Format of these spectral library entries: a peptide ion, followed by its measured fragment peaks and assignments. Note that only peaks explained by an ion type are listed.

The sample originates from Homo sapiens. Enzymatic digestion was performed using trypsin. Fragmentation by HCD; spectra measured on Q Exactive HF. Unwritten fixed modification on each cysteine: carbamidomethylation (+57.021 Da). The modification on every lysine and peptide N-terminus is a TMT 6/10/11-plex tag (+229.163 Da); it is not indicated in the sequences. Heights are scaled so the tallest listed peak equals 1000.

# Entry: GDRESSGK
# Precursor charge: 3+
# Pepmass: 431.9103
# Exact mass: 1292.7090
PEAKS
112.0872: 135 <immonium R-NH3>,
230.1701: 1000 <tag ion>,
259.1967: 49 <a1>,
279.6634: 324 <b3^2>,
287.1915: 194 <b1>,
335.6715: 63 <b4-NH3^2>,
344.1841: 58 <b4^2>,
376.2756: 391 <y1>,
402.2184: 831 <b2>,
425.9063: 69 <parent-H2O^3>,
438.2424: 73 <y6-NH3^2>,
446.7560: 320 <y6^2>,
459.7271: 118 <b7^2>,
502.3184: 60 <y3-H2O>,
504.2693: 51 <y7^2>,
520.3291: 780 <y3>,
541.2931: 606 <b3-NH3>,
589.3510: 59 <y4-H2O>,
607.3611: 582 <y4>,
670.3355: 470 <b4-NH3>,
718.3929: 114 <y5-H2O>,
736.4061: 180 <y5>,
757.3669: 146 <b5-NH3>,
844.3993: 55 <b6-NH3>,
901.4198: 59 <b7-NH3>,
918.4476: 63 <b7>
//
Est. probability: 99%